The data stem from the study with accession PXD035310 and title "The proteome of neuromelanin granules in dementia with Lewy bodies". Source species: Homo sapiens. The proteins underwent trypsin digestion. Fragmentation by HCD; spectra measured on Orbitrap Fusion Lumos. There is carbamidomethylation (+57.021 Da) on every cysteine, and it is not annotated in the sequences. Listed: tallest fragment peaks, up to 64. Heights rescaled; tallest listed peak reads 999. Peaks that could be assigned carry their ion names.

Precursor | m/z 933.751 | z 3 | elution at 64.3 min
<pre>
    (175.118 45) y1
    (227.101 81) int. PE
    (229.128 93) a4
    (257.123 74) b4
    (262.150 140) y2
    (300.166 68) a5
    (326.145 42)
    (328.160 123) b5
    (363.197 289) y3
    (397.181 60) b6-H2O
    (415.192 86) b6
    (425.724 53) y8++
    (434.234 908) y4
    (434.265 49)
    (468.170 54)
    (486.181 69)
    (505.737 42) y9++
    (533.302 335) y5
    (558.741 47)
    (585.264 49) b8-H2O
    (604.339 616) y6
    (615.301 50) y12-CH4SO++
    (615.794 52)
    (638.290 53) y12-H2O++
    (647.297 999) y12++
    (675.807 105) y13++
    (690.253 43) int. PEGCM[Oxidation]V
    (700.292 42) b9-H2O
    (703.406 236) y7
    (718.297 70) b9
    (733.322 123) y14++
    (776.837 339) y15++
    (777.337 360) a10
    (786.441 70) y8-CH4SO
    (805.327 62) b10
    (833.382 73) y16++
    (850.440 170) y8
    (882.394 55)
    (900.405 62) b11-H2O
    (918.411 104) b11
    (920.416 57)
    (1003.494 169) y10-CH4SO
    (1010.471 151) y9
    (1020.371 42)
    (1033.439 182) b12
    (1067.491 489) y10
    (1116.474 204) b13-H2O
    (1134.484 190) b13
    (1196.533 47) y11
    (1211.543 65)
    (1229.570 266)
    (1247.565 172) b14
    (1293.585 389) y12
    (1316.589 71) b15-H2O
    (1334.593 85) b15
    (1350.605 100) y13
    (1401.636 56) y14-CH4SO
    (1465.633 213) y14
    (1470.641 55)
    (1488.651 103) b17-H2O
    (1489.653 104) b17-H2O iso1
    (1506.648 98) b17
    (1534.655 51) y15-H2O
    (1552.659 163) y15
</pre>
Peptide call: GAGAASSTDSLDTLSN[Deamidated]GPEGCM[Oxidation]VAVATSR
Confidence in the match: almost certain
Mods: deamidation on N16 and oxidation on M22; Backbone bonds with an ion: 23 of 28; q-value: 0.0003; Protein match: Neurofilament heavy polypeptide (NEFH, P12036); Taxon: Homo sapiens; Observed mass: 2798.231 Da; Residues the ladder does not order: G1-A4, S7-D9